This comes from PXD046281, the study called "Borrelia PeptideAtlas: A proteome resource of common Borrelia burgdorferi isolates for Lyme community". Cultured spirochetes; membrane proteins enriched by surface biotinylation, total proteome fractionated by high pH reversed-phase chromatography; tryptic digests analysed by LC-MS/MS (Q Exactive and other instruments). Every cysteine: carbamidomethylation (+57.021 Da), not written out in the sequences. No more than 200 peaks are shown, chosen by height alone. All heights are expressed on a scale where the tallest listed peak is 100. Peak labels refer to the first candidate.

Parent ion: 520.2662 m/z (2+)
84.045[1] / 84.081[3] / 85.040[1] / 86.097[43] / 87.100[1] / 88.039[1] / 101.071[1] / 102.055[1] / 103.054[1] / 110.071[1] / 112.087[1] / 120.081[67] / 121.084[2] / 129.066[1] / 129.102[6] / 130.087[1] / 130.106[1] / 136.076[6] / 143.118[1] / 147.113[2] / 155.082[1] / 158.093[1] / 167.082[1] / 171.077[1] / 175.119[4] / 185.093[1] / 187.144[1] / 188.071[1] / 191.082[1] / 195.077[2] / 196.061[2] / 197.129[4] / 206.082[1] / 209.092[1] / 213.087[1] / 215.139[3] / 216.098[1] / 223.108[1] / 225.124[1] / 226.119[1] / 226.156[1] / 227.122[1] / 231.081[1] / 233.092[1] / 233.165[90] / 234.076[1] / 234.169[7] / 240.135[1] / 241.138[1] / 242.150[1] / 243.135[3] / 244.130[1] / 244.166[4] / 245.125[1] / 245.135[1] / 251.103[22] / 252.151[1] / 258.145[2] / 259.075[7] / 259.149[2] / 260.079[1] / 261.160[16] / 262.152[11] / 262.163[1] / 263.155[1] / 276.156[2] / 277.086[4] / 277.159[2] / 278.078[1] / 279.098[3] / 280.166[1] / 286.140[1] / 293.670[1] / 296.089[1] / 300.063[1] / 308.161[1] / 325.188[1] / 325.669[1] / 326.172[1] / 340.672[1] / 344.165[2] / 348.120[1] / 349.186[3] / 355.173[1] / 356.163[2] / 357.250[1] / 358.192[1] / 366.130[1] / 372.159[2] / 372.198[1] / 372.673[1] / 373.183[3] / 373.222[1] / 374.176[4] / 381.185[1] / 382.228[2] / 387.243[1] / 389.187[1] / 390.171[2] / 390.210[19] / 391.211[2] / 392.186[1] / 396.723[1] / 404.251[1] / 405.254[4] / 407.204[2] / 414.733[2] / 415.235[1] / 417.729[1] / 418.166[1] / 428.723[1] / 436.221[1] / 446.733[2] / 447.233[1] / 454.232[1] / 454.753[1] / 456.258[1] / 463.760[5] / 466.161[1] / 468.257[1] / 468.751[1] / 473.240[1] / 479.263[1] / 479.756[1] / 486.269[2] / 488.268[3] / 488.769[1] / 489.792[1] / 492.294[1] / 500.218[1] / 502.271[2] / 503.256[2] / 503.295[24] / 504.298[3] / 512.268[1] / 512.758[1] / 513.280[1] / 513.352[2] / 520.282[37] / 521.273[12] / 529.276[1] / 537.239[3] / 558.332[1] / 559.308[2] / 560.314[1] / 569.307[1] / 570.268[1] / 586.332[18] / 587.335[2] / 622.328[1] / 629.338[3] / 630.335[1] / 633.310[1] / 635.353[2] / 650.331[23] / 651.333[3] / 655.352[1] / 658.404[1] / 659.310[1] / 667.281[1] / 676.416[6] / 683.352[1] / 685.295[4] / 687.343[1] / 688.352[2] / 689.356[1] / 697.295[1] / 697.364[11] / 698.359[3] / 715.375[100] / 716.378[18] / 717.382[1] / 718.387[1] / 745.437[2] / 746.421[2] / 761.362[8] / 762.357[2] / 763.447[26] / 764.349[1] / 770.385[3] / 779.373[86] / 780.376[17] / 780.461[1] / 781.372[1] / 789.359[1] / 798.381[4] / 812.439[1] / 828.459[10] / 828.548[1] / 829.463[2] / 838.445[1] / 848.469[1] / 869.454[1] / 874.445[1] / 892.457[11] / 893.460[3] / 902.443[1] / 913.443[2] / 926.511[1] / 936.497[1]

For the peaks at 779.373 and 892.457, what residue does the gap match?
Gap 113.084: leucine or isoleucine (L/I), residue mass 113.084.

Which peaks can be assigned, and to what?
175.119 y1 +R, 262.152 y2 +S, 503.295 y4 +IQ, 252.151 y4++, 325.669 y5++ +M(ox), 779.373 y6 +E, 892.457 y7 +I, 446.733 y7++, 261.160 b2 +FI, 537.239 b4 +EM(ox), 158.093 y1-NH3, 245.125 y2-NH3, 372.198 y3-H2O, 373.183 y3-NH3, 486.269 y4-NH3, 586.332 y5-CH4SO, 633.310 y5-NH3, 293.670 y5-CH4SO++, 715.375 y6-CH4SO, 381.185 y6-H2O++, 828.459 y7-CH4SO, 874.445 y7-H2O, 414.733 y7-CH4SO++, 473.240 b4-CH4SO, 761.362 b6-NH3, 233.165 a2, 488.268 parent-CH4SO++, 215.139 internal-IE-CO, 216.098 internal-QS, 225.124 internal-IE-H2O, 242.150 internal-IQ, 243.135 internal-IE, 259.075 internal-EM(ox)-H2O, 277.086 internal-EM(ox), 372.159 internal-IEM(ox)-H2O, 389.187 internal-M(ox)IQ, 390.171 internal-IEM(ox), 503.256 internal-IEM(ox)I, 84.045 immonium E-H2O, 86.097 immonium L/I, 101.071 immonium Q, 102.055 immonium E, 112.087 immonium R-NH3, 120.081 immonium F, 87.100 immonium L/I iso1, 121.084 immonium F iso1, 234.169 a2 iso1, 260.079 internal-EM(ox)-H2O iso1, 262.163 b2 iso1, 263.155 y2 iso1, 326.172 y5++ iso1, 415.235 y7-CH4SO++ iso1, 447.233 y7++ iso1, 488.769 parent-CH4SO++ iso1, 504.298 y4 iso1, 587.335 y5-CH4SO iso1, 716.378 y6-CH4SO iso1, 717.382 y6-CH4SO iso2, 762.357 b6-NH3 iso1, 780.376 y6 iso1, 781.372 y6 iso2, 829.463 y7-CH4SO iso1, 893.460 y7 iso1

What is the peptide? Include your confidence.
FIEM(ox)IQSR [high, 99%]

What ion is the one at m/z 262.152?
The peak at m/z 262.152 is y2: the last 2 residues (SR), charge 1+.

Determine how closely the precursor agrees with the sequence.
Calculation gives m/z 520.2657, hence an error of +1.0 ppm.